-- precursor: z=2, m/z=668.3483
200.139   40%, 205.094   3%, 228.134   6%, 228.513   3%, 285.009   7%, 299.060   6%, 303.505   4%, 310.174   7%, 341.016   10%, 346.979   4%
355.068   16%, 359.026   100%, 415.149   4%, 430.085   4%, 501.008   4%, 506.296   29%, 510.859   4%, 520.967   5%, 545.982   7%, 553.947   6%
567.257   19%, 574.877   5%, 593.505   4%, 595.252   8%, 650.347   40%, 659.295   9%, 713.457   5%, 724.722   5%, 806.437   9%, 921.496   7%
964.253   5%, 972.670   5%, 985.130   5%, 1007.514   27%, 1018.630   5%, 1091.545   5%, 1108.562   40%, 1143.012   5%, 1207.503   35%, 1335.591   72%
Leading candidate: NLTSNGVGSPVYK 99%
PTMs: none
Chemical formula: C58H94N16O20
Theoretical neutral mass: 1334.6830 Da
Error: -0.7 ppm
Matched intensity: 35%
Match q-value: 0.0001
Measured neutral mass: 1334.682 Da
Order taken from the database: N1-L2, S4-N5, G6-V7, G8-S9, P10-V11, Y12-K13
Peak labels:
200.139   40% a2+, 205.094   3% ?, 228.134   6% b2+, 228.513   3% ?, 285.009   7% ?, 299.060   6% ?, 303.505   4% ?, 310.174   7% y2+, 341.016   10% ?, 346.979   4% ?
355.068   16% ?, 359.026   100% ?, 415.149   4% ?, 430.085   4% ?, 501.008   4% ?, 506.296   29% y4+, 510.859   4% ?, 520.967   5% ?, 545.982   7% ?, 553.947   6% ?
567.257   19% ?, 574.877   5% ?, 593.505   4% ?, 595.252   8% ?, 650.347   40% y6+, 659.295   9% ?, 713.457   5% ?, 724.722   5% ?, 806.437   9% y8+, 921.496   7% ?
964.253   5% ?, 972.670   5% ?, 985.130   5% ?, 1007.514   27% y10+, 1018.630   5% ?, 1091.545   5% y11-NH3+, 1108.562   40% y11+, 1143.012   5% ?, 1207.503   35% ?, 1335.591   72% ?

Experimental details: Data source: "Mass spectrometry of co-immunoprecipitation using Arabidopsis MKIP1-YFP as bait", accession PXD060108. Sample: Arabidopsis thaliana. Enzyme used for proteolysis: trypsin. Instrument | Q Exactive. The peak lists were processed by MaxQuant, which moves fragments of known charge to their 1+ m/z.